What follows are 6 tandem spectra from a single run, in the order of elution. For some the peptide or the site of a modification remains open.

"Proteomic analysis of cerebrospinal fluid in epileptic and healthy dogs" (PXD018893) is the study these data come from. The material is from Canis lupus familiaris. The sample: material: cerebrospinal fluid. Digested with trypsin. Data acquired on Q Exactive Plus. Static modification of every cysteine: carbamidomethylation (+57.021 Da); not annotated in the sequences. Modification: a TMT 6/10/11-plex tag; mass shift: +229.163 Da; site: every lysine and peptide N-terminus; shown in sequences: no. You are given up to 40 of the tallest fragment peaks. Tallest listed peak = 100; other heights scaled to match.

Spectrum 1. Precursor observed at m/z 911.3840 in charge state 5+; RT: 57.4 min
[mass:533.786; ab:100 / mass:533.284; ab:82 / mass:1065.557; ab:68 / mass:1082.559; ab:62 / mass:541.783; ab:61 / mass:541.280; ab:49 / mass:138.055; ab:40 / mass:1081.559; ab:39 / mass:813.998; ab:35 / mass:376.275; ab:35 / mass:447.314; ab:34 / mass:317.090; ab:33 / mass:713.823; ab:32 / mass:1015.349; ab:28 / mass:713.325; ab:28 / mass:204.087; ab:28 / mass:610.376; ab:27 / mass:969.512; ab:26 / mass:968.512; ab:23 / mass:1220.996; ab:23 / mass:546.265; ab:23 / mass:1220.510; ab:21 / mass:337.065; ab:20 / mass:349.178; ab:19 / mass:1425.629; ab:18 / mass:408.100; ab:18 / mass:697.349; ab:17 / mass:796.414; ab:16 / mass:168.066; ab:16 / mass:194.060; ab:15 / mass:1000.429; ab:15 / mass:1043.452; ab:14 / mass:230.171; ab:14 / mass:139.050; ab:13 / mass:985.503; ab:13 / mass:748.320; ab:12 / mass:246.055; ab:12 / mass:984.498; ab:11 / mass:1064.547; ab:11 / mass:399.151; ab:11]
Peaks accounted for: 230.17 is whole tag, 349.18 is b4²⁺, 546.27 is y4, 697.35 is b4, 713.33 is y13²⁺, 713.82 is b11²⁺, 748.32 is y6, 796.41 is b5, 1000.43 is b16²⁺, 1043.45 is y9, 1425.63 is y13
Best candidate: HSQDVSDQGNEEQDSNIPNGEGEGEEDPGEVGTHSN(deam)NQER selected as M+2
Certainty: 55%

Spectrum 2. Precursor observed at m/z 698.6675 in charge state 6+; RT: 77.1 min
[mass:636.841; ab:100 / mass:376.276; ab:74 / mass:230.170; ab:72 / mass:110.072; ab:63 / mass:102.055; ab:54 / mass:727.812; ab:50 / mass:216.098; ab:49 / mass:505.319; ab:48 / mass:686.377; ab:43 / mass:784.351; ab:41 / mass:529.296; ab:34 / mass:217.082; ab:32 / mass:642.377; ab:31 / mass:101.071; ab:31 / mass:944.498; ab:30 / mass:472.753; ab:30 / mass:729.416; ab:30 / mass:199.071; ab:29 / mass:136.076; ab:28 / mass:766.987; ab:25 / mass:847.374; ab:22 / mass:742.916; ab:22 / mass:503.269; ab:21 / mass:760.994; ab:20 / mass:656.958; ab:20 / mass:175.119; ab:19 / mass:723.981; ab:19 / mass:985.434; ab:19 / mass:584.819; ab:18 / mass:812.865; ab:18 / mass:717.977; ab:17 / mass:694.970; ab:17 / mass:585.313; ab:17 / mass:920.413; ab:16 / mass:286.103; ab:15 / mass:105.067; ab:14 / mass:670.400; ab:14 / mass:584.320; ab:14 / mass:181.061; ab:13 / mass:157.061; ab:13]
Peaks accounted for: 101.07 is imm(Q), 102.06 is imm(E), 110.07 is imm(H), 199.07 is int. ES-H2O, 216.10 is int. SQ, 217.08 is int. ES, 230.17 is whole tag, 376.28 is y1, 472.75 is y6²⁺, 503.27 is b3, 505.32 is y2, 529.30 is y7²⁺, 584.32 is y8-H2O²⁺, 584.82 is y8-H2O²⁺+i, 636.84 is y9²⁺, 642.38 is y3, 656.96 is b16³⁺, 686.38 is y10²⁺, 694.97 is b17³⁺, 723.98 is b18³⁺, 727.81 is b11²⁺, 742.92 is y11²⁺, 784.35 is b12²⁺, 812.87 is b13²⁺, 847.37 is b14-H2O²⁺, 920.41 is b15²⁺, 944.50 is y6
Best candidate: ASDESNMHSHEIGSQENSEVSSELVSQLSQSHEK selected as M+2
Certainty: 90%
Other possibilities: ASDESNMHSHEIGSQEN(deam)SEVSSELVSQLSQSHEK selected as M+1 [10%]
Elemental formula: C165[13C]8H276N48[15N]2O68S
Intensity explained: 80%

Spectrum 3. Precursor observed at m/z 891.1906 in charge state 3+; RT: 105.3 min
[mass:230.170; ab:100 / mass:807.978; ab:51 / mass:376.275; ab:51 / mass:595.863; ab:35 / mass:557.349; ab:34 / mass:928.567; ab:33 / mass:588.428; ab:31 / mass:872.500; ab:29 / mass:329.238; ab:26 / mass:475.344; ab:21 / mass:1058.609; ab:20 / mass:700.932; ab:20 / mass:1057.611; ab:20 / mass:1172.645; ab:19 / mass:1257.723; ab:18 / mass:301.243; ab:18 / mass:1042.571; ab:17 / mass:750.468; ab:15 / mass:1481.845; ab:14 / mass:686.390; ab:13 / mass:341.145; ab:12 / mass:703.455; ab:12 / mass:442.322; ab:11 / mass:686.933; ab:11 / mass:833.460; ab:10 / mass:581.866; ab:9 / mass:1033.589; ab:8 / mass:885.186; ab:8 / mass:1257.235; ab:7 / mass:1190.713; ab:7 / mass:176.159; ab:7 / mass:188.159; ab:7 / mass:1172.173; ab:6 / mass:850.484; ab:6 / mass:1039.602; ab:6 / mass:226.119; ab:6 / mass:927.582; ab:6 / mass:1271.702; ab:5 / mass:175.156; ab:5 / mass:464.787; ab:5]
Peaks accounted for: 226.12 is int. PQ, 230.17 is whole tag, 301.24 is a1, 329.24 is b1, 341.15 is int. PQN(deam), 376.28 is y1, 442.32 is b2, 464.79 is y6²⁺, 475.34 is y2, 557.35 is b3, 588.43 is y3, 595.86 is b6²⁺, 686.39 is b4, 700.93 is b8²⁺, 703.46 is y4, 750.47 is b9²⁺, 807.98 is b10²⁺, 833.46 is b5, 872.50 is b11²⁺, 885.19 is precursor-H2O³⁺, 928.57 is y6, 1039.60 is y7-H2O, 1042.57 is b14²⁺, 1057.61 is y7, 1058.61 is y7+i, 1172.17 is y16²⁺, 1172.65 is y8, 1190.71 is b6, 1271.70 is y9, 1481.85 is y11
Best candidate: VLDEFKPLVDEPQN(deam)LVK
Certainty: 99%
Elemental formula: C115[13C]12H206N23[15N]3O35
Intensity explained: 89%

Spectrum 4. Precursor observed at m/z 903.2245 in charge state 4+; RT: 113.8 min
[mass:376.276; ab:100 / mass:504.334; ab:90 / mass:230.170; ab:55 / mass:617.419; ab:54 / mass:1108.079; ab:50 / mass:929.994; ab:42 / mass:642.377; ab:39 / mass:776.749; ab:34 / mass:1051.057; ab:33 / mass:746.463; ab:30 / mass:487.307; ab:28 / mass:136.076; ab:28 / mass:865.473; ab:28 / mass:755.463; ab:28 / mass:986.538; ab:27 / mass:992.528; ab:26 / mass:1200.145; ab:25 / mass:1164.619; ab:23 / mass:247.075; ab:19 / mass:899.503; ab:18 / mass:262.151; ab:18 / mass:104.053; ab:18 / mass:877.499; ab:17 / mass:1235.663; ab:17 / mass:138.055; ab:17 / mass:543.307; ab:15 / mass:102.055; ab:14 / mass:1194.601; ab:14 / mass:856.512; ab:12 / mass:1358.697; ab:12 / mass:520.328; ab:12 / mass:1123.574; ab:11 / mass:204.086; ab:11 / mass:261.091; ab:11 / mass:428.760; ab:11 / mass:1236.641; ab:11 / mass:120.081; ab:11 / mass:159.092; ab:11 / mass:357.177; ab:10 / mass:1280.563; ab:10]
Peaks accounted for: 102.06 is imm(E), 104.05 is imm(M), 230.17 is whole tag, 247.08 is int. DM, 261.09 is int. ME, 357.18 is int. LEN, 376.28 is y1, 487.31 is y2-NH3, 504.33 is y2, 543.31 is b4, 617.42 is y3, 642.38 is b5, 746.46 is y4, 755.46 is b6, 856.51 is b7, 865.47 is b12²⁺, 877.50 is y5, 929.99 is b13²⁺, 986.54 is b14²⁺, 992.53 is y6, 1051.06 is b15²⁺, 1108.08 is b16²⁺, 1164.62 is b17²⁺, 1200.15 is b18²⁺, 1235.66 is b19²⁺
Best candidate: AGQGVLTEEEEKELENLAAM(ox)DMELQK selected as M+1
Certainty: 99%
Elemental formula: C145[13C]12H261N34[15N]3O54S2
Intensity explained: 78%

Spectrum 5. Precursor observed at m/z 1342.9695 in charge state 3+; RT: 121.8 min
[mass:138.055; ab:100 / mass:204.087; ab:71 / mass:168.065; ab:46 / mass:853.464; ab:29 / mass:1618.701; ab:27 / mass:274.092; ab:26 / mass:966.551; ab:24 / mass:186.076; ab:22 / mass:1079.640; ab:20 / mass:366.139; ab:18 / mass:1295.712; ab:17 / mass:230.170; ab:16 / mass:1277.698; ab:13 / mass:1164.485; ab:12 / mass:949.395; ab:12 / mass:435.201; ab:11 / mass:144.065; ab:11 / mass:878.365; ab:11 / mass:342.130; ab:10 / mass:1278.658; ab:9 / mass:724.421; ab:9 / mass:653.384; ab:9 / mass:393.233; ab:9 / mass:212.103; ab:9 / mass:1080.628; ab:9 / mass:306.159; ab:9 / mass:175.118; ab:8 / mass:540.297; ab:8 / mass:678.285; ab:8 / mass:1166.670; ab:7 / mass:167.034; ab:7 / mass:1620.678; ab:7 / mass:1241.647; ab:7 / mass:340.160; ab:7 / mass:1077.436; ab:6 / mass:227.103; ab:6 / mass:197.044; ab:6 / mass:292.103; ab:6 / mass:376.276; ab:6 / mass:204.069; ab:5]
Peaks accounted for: 175.12 is y1, 230.17 is whole tag, 306.16 is y2, 340.16 is int. PNQ, 342.13 is int. PED, 393.23 is b1, 435.20 is y3, 540.30 is b2, 653.38 is b3, 678.29 is y5, 724.42 is b4, 853.46 is b5, 878.37 is y7, 949.40 is y8, 966.55 is b6, 1079.64 is b7, 1164.49 is y10, 1166.67 is b8, 1277.70 is b9-H2O, 1295.71 is b9, 1618.70 is y14
Best candidate: YFLAELLSEPNQTENDALEPEDLSQAAEQDEMR selected as M+2
Certainty: 95%
Elemental formula: C169[13C]4H267N42[15N]O65S
Intensity explained: 42%
Protein: Somatostatin (SST, P49670)

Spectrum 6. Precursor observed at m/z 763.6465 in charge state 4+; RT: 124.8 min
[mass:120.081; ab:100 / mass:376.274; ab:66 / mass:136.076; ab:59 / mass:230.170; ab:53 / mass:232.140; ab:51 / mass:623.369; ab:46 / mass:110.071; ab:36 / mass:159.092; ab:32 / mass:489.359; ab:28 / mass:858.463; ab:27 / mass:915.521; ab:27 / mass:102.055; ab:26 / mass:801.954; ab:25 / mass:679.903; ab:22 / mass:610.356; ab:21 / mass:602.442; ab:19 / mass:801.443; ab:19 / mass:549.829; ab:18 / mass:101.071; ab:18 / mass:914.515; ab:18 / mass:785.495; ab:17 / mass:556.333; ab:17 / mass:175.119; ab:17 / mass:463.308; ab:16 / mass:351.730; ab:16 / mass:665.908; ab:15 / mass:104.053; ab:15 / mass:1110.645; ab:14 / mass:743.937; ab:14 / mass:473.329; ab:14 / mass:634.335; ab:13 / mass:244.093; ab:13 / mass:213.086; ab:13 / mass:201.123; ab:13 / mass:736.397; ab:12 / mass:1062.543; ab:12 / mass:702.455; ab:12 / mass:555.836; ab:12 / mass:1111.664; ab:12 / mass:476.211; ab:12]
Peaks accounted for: 101.07 is imm(Q), 102.06 is imm(E), 120.08 is imm(F), 175.12 is y1, 230.17 is whole tag, 232.14 is y2, 351.73 is b2²⁺, 476.21 is y4, 549.83 is b6²⁺, 623.37 is b7²⁺, 679.90 is b8²⁺, 702.46 is b2, 743.94 is b9²⁺, 801.44 is b10²⁺, 858.46 is b11²⁺
Best candidate: KDPEGLFLQDNIVAEFSVDEN(deam)GR
Certainty: 70%